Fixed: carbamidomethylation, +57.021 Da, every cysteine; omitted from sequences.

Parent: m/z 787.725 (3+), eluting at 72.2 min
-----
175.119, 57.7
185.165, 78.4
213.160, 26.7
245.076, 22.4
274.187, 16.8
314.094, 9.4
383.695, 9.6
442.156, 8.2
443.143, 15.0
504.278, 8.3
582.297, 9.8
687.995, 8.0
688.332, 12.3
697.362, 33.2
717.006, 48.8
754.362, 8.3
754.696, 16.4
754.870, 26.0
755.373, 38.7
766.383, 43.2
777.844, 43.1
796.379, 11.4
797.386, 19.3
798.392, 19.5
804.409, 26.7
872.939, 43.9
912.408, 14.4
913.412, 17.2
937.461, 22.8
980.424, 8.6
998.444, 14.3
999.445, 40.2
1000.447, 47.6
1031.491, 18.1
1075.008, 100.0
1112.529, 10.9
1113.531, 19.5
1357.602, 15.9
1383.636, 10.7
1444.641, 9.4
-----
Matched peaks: 175.119 y1, 766.383 y7, 383.695 y7++, 697.362 y13++, 754.870 y14++, 804.409 y15++, 872.939 y16++, 937.461 y17++, 1031.491 y19++, 687.995 y19+++, 1075.008 y20++, 717.006 y20+++, 754.696 y21+++, 213.160 b2, 754.362 b7, 798.392 b15++, 185.165 a2, 688.332 y19+++ 13C, 755.373 y14++ 13C
Suggested sequence: VISGMEHVDAITRGEPPANPDR 90%
Modifications: none
Molecular formula: C99H161N31O34S
Explained intensity: 63%
Backbone bonds with an ion: 10 of 21
Protein's organism: Ruegeria pomeroyi
Neutral mass: 2360.153 Da

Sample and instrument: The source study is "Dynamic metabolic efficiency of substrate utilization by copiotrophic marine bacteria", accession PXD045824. The study covers Alteromonas macleodii and Ruegeria pomeroyi DSS-3. The sample: strain: DSS-3; material: cells; medium: glucose + acetate. Peptides were produced with trypsin as the protease. MS instrument: Orbitrap Fusion.